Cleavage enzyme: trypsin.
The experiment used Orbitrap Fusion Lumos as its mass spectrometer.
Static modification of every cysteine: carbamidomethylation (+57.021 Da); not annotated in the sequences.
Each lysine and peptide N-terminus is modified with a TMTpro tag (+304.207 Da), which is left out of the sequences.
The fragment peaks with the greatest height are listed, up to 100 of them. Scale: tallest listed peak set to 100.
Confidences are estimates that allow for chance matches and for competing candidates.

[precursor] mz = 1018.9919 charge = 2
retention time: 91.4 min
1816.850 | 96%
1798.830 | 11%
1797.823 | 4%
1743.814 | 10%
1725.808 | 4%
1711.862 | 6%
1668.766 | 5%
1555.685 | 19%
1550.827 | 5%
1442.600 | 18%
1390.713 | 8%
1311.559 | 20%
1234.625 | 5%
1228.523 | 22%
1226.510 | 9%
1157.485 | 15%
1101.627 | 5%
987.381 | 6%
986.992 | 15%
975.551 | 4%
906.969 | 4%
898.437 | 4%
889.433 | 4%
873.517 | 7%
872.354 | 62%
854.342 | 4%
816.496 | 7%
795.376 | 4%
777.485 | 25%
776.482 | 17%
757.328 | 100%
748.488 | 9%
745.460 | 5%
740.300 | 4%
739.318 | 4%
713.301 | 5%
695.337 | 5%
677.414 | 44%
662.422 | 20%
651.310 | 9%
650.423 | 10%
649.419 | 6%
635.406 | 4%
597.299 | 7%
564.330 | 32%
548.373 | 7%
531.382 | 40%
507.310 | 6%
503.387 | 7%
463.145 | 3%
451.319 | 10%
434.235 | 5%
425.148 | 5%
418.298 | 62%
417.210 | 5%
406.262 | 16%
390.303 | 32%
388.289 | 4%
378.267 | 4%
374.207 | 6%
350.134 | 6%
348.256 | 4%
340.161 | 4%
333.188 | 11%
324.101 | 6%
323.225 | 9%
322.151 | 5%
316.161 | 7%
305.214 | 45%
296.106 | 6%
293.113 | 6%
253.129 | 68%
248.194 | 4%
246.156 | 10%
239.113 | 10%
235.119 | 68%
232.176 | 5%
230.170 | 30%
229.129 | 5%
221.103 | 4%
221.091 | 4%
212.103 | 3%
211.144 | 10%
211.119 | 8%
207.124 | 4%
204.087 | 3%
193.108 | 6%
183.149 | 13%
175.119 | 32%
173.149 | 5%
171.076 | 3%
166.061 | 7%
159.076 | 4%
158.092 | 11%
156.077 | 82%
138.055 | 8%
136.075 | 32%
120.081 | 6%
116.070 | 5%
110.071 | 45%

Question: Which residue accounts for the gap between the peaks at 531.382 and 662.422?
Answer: That is a gap of 131.040, so it matches methionine (M) (residue mass 131.040).

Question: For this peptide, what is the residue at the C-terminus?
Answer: That is arginine (R).

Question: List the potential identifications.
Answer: LLMM(ox)AGIDDCYTSAR (0.99)

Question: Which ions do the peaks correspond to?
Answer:
imm. Y	136.075
y1-17	158.092
y1	175.119
y2-17	229.129
y2	246.156
whole tag	305.214
y3-17	316.161
y3	333.188
a1	390.303
y4-17	417.210
b1	418.298
int. CYT	425.148
y4	434.235
a2	503.387
b2	531.382
y5	597.299
b3	662.422
y6-18	739.318
y6-17	740.300
b4-64	745.460
y6	757.328
b5-64	816.496
y7-18	854.342
y7	872.354
b6-64	873.517
precursor-64^2	986.992
y8	987.381
b8-64	1101.627
y10	1157.485
y11	1228.523
y12-64	1311.559
y13-64	1442.600
y14-64	1555.685

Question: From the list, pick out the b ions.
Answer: b1, b2 and b3.

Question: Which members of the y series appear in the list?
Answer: y1, y2, y3, y4, y5, y6, y7, y8, y10 and y11.

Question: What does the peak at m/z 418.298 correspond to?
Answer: The peak at m/z 418.298 belongs to b1, i.e. the first residue (L), charge 1+.

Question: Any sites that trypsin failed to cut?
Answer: No site was missed.